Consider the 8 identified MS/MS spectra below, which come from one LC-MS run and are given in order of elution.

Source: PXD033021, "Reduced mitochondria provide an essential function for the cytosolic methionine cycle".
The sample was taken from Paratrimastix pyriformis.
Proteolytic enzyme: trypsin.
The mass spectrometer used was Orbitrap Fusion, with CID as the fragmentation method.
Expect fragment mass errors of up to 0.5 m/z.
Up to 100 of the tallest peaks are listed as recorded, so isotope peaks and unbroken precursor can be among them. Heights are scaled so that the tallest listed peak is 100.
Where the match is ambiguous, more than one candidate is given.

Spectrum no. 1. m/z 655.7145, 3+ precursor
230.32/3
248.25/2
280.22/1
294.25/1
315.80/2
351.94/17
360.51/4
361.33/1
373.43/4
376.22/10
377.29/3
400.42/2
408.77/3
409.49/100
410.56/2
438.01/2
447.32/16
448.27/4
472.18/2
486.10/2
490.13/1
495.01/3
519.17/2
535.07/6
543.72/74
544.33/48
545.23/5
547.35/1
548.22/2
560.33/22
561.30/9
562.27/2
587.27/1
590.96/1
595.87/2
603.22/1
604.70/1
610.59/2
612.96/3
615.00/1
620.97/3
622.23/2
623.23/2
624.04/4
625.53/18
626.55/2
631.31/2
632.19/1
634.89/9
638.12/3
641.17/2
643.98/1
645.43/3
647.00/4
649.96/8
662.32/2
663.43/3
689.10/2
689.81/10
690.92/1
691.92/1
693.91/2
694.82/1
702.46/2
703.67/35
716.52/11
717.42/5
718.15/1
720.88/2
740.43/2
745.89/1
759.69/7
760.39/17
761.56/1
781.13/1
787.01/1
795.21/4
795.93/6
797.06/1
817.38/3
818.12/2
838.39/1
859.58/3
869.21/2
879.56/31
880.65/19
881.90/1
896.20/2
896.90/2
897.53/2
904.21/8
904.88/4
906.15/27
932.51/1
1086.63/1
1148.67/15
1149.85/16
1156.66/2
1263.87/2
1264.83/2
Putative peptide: (tmt)-K(tmt)DDGPDYGVLAK(tmt) [99%]
Elemental formula: C80[13C]12H148N17[15N]3O26
Protein: DExH-box ATP-dependent RNA helicase DExH11 (PAPYR_3810, A0ABQ8UNQ2)
Observed mass: 1964.122 Da
Order not shown by the fragments: G4-D6, G8-V9
Fragment annotation:
- y(1) +K(tmt), 376.22
- y(2) +A, 447.32
- y(3) +L, 560.33
- y(5) +GV, 716.52
- y(6) +Y, 879.56
- y(9) +GPD, 1148.67
- y(11)(2+) +DD, 689.81
- b(2) +(tmt)-K(tmt)D, 702.46
- b(2)(2+), 351.94
- b(3) +D, 817.38
- b(3)(2+), 409.49
- b(6)(2+) +GPD, 543.72
- b(7)(2+) +Y, 625.53
- b(9)(2+) +GV, 703.67
- b(10)(2+) +L, 760.39
- prec-H2O(3+), 649.96
- y(1) iso1, 377.29
- y(2) iso1, 448.27
- y(3) iso1, 561.30
- y(5) iso1, 717.42
- y(6) iso1, 880.65

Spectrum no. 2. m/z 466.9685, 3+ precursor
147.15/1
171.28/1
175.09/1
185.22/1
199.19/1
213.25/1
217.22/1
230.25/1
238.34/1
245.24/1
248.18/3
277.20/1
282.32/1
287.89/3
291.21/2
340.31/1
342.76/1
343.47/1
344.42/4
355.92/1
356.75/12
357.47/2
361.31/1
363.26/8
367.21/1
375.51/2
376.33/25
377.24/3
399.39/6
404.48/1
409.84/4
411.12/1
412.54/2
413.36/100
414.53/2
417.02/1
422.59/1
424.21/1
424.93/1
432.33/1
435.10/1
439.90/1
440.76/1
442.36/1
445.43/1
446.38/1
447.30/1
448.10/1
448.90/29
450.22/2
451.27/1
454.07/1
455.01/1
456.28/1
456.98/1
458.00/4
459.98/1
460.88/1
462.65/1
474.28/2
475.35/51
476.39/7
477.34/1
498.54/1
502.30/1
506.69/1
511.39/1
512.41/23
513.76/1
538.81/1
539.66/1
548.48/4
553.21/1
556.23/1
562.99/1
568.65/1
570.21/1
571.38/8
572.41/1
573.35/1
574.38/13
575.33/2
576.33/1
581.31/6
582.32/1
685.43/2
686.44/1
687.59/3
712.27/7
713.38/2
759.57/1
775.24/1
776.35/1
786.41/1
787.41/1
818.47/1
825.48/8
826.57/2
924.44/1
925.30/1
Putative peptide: (tmt)-HTLMLVVK(tmt) [99%]
Elemental formula: C59[13C]8H117N13[15N]2O14S
Protein: Dynein heavy chain 8 (PAPYR_5947, A0ABQ8ULL9)
Observed mass: 1397.884 Da
Order not shown by the fragments: H1-L3
Fragment annotation:
- y(1) +K(tmt), 376.33
- y(2) +V, 475.35
- y(3) +V, 574.38
- y(3)(2+), 287.89
- y(4) +L, 687.59
- y(4)(2+), 344.42
- y(5)(2+) +M, 409.84
- b(3) +(tmt)-HTL, 581.31
- b(3)(2+), 291.21
- b(4) +M, 712.27
- b(4)(2+), 356.75
- b(5) +L, 825.48
- b(5)(2+), 413.36
- b(7)(2+) +VV, 512.41
- y(1) iso1, 377.24
- y(2) iso1, 476.39
- y(3) iso1, 575.33
- b(3) iso1, 582.32
- b(4) iso1, 713.38
- b(5) iso1, 826.57

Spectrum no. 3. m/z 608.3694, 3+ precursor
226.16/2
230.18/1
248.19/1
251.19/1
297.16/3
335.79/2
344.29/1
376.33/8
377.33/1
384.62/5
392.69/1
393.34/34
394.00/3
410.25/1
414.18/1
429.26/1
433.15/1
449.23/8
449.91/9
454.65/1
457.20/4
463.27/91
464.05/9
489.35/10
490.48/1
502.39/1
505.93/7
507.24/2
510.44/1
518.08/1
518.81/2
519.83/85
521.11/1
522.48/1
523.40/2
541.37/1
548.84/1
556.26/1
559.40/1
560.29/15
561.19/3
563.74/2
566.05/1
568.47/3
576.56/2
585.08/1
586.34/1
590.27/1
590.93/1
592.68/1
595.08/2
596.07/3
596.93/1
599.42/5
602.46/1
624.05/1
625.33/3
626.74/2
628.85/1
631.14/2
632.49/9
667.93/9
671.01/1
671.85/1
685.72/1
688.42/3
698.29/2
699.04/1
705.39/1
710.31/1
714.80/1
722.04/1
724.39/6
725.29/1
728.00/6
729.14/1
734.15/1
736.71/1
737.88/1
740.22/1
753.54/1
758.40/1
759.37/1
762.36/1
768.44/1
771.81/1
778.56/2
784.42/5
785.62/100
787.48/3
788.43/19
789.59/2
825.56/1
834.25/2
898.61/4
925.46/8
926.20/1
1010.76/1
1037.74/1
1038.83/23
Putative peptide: (tmt)-NIPAYHLPQAIK(tmt) [99%]
Elemental formula: C80[13C]8H141N19[15N]2O20
Protein: R3H domain protein (PAPYR_5680, A0ABQ8UMC2)
Observed mass: 1822.086 Da
Order not shown by the fragments: N1-I2, P3-A4
Fragment annotation:
- y(1) +K(tmt), 376.33
- y(2) +I, 489.35
- y(3) +A, 560.29
- y(4) +Q, 688.42
- y(5) +P, 785.62
- y(5)(2+), 393.34
- y(6) +L, 898.61
- y(6)(2+), 449.91
- b(2) +(tmt)-NI, 457.20
- b(4) +PA, 625.33
- b(5) +Y, 788.43
- b(6) +H, 925.46
- b(6)(2+), 463.27
- b(7) +L, 1038.83
- b(7)(2+), 519.83
- b(8)(2+) +P, 568.47
- b(9)(2+) +Q, 632.49
- b(10)(2+) +A, 667.93
- b(11)(2+) +I, 724.39
- y(1) iso1, 377.33
- y(2) iso1, 490.48
- y(3) iso1, 561.19
- b(5) iso1, 789.59

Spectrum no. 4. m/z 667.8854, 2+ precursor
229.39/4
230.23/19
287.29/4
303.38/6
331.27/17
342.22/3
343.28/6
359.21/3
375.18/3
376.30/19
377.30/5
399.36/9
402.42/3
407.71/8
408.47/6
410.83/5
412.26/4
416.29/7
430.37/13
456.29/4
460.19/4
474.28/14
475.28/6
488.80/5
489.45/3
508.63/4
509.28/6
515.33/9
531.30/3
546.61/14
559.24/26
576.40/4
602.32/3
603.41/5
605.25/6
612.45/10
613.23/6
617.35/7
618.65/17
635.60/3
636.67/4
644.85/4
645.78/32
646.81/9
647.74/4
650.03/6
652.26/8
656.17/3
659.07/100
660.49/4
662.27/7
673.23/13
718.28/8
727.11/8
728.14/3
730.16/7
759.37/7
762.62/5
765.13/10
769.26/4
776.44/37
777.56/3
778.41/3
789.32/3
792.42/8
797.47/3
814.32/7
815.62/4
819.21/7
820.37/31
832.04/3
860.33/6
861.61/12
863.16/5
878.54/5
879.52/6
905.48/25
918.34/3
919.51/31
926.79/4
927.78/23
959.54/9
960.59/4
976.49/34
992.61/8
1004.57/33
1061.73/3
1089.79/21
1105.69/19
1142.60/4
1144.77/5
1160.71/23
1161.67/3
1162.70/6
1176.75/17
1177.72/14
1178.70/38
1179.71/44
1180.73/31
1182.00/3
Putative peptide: (tmt)-TVENFVGLAR [99%]
Elemental formula: C57[13C]4H100N15[15N]O17
Protein: peptidylprolyl isomerase (PAPYR_3419, A0ABQ8UMI2)
Observed mass: 1333.756 Da
Order not shown by the fragments: none
Fragment annotation:
- y(3) +LAR, 359.21
- y(4) +G, 416.29
- y(5) +V, 515.33
- y(7) +NF, 776.44
- y(8) +E, 905.48
- y(9) +V, 1004.57
- b(1) +(tmt)-T, 331.27
- b(2) +V, 430.37
- b(3) +E, 559.24
- b(4) +N, 673.23
- b(5) +F, 820.37
- b(6) +V, 919.51
- b(7) +G, 976.49
- b(8) +L, 1089.79
- b(9) +A, 1160.71
- y(3)-NH3, 342.22
- y(4)-NH3, 399.36
- y(7)-NH3, 759.37
- b(2)-H2O, 412.26
- b(7)-NH3, 959.54
- b(9)-H2O, 1142.60
- a(2), 402.42
- a(3), 531.30
- prec-H2O(2+), 659.07
- y(7) iso1, 777.56
- b(7)-NH3 iso1, 960.59
- b(9) iso1, 1161.67

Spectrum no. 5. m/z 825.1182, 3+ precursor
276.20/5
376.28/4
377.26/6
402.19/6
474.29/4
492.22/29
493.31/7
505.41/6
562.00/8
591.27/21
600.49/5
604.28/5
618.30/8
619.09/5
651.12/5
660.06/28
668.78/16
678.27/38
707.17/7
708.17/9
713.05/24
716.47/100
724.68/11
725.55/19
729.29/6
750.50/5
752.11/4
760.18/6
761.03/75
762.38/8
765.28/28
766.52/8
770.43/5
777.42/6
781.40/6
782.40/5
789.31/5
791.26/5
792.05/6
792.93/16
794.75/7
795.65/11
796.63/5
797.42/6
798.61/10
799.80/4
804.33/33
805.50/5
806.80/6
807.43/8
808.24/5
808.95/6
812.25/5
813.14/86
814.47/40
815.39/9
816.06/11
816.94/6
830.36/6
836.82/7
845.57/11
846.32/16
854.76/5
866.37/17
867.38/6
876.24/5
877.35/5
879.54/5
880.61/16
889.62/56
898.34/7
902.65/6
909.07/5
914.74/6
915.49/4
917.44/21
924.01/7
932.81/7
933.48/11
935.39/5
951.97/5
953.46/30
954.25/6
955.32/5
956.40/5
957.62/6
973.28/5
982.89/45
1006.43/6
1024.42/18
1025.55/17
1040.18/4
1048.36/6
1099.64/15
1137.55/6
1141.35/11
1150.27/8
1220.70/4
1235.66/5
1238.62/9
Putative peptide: (tmt)-TAPTLTPNPITLASTSSVDTTR [99%]
Elemental formula: C103[13C]4H182N27[15N]O38
Protein: Outer membrane protein (PAPYR_5865, A0ABQ8UGU1)
Observed mass: 2472.333 Da
Order not shown by the fragments: T1-A2, P3-T6, P7-P9, T21-R22
Fragment annotation:
- y(2) +TR, 276.20
- y(3) +T, 377.26
- y(4) +D, 492.22
- y(5) +V, 591.27
- y(6) +S, 678.27
- y(7) +S, 765.28
- y(8) +T, 866.37
- y(9) +S, 953.46
- y(10) +A, 1024.42
- y(11) +L, 1137.55
- y(12) +T, 1238.62
- y(16)(2+), 830.36
- b(2) +(tmt)-TA, 402.19
- b(6), 814.47
- b(9)(2+) +PNP, 562.00
- b(10) +I, 1235.66
- b(11)(2+) +T, 668.78
- b(12)(2+) +L, 725.55
- b(13)(2+) +A, 761.03
- b(14)(2+) +S, 804.33
- b(20)(2+), 1099.64
- y(9)-H2O, 935.39
- y(10)-H2O, 1006.43
- b(11)-H2O(2+), 660.06
- b(14)-H2O(2+), 795.65
- b(16)-H2O(2+), 889.62
- b(21)-H2O(2+), 1141.35
- b(17)-H2O(2+) or b(17)-NH3(2+), 933.48
- y(4) iso1, 493.31
- b(6) iso1, 815.39
- y(8) iso1, 867.38

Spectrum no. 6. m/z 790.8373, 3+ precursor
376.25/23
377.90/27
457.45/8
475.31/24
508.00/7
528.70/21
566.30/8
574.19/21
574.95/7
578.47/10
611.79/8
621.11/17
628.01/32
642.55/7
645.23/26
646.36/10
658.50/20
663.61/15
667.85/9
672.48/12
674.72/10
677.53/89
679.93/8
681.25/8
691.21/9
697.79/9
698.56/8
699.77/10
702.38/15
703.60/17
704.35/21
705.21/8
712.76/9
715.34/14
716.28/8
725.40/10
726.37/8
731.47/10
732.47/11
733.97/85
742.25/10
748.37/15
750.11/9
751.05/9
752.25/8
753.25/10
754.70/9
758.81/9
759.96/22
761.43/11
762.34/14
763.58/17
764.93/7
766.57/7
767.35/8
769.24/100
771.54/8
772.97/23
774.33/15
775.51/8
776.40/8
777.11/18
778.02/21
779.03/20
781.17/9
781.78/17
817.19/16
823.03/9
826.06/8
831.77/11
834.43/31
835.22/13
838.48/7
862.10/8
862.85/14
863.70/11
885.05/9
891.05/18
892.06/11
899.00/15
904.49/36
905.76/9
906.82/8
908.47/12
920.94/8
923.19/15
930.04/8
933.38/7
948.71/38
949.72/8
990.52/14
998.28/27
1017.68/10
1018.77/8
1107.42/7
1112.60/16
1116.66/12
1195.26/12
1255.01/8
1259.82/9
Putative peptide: (tmt)-K(tmt)LGLADVVVISDQVVK(tmt) [99%]
Elemental formula: C100[13C]12H195N22[15N]3O29
Protein: Uncharacterized protein (PAPYR_5319, A0ABQ8UHT7)
Observed mass: 2369.490 Da
Order not shown by the fragments: K1-A5, D6-V7, S11-D12
Fragment annotation:
- y(1) +K(tmt), 376.25
- y(2) +V, 475.31
- y(3) +V, 574.19
- y(4) +Q, 702.38
- y(6) +SD, 904.49
- y(7) +I, 1017.68
- y(8) +V, 1116.66
- y(11)(2+) +DVV, 715.34
- b(7)(2+), 578.47
- b(8) +V, 1255.01
- b(8)(2+), 628.01
- b(9)(2+) +V, 677.53
- b(10)(2+) +I, 733.97
- b(13)(2+) +SDQ, 899.00
- b(14)(2+) +V, 948.71
- b(15)(2+) +V, 998.28
- y(2)-H2O, 457.45
- b(12)-H2O(2+), 826.06
- a(2), 672.48
- y(7) iso1, 1018.77

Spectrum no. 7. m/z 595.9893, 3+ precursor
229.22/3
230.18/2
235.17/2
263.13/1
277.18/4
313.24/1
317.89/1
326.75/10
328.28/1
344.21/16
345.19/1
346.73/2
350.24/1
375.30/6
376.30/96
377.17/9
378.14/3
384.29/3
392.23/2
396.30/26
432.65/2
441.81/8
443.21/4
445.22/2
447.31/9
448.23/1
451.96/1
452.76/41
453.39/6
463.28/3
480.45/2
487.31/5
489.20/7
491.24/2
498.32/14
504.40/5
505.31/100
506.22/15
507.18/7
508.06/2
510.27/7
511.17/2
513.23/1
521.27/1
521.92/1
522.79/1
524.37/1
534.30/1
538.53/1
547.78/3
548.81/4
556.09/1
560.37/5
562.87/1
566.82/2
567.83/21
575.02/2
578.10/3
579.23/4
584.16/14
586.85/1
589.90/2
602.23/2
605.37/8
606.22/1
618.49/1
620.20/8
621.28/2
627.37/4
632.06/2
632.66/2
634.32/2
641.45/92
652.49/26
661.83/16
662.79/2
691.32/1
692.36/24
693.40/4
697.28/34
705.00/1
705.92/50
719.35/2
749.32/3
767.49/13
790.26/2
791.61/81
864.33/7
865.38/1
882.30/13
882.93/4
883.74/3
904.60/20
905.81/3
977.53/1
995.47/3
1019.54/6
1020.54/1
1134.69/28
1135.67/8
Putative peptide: (tmt)-MSMLVLDDFEK(tmt) [99%]
Elemental formula: C74[13C]8H134N14[15N]2O23S2
Protein: Vesicle-fusing ATPase (PAPYR_9961, A0ABQ8U9R8)
Observed mass: 1784.946 Da
Order not shown by the fragments: M1-M3
Fragment annotation:
- y(1) +K(tmt), 376.30
- y(2) +E, 505.31
- y(3) +F, 652.49
- y(3)(2+), 326.75
- y(4) +D, 767.49
- y(5) +D, 882.30
- y(5)(2+), 441.81
- y(6) +L, 995.47
- y(6)(2+), 498.32
- y(7)(2+) +V, 547.78
- b(3) +(tmt)-MSM, 579.23
- b(4) +L, 692.36
- b(5) +V, 791.61
- b(5)(2+), 396.30
- b(6) +L, 904.60
- b(6)(2+), 452.76
- b(7) +D, 1019.54
- b(8) +D, 1134.69
- b(8)(2+), 567.83
- b(9)(2+) +F, 641.45
- b(10)(2+) +E, 705.92
- y(2)-H2O, 487.31
- b(10)-H2O(2+), 697.28
- y(1) iso1, 377.17
- y(2) iso1, 506.22
- b(4) iso1, 693.40
- b(7) iso1, 1020.54
- b(8) iso1, 1135.67

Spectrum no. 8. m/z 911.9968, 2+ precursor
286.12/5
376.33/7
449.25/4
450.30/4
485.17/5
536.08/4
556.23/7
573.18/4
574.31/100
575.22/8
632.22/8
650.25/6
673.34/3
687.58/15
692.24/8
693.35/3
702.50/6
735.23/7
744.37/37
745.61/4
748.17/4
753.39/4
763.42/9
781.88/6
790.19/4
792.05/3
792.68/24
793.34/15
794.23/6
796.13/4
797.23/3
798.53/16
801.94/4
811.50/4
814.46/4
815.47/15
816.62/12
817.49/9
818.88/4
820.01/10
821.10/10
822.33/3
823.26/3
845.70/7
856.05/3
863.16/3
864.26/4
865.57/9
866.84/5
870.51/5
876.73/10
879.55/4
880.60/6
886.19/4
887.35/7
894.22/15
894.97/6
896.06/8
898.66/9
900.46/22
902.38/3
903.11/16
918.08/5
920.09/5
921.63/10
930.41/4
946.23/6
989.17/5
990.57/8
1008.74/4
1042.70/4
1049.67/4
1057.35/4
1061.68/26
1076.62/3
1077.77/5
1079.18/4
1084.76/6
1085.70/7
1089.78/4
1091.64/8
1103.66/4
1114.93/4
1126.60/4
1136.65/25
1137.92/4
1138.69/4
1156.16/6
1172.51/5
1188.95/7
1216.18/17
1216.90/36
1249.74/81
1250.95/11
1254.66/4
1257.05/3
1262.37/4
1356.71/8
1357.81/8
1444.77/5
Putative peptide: (ac)-MDITFLGTSAGLPTK(tmt) [99%]
Elemental formula: C79[13C]4H136N17[15N]O25S
Protein: Zinc phosphodiesterase ELAC protein 1 (PAPYR_7160, A0ABQ8UGS1)
Observed mass: 1821.979 Da
Order not shown by the fragments: M1-F5, G7-T8, P13-T14
Fragment annotation:
- y(1) +K(tmt), 376.33
- y(3) +PT, 574.31
- y(4) +L, 687.58
- y(5) +G, 744.37
- y(6) +A, 815.47
- b(5), 650.25
- b(6) +L, 763.42
- b(8) +GT, 921.63
- b(11) +SAG, 1136.65
- b(12) +L, 1249.74
- y(6)-NH3, 798.53
- y(9)-H2O, 1042.70
- b(4)-H2O, 485.17
- b(5)-H2O, 632.22
- b(9)-H2O, 990.57
- b(10)-H2O, 1061.68
- prec-H2O(2+), 903.11
- y(3) iso1, 575.22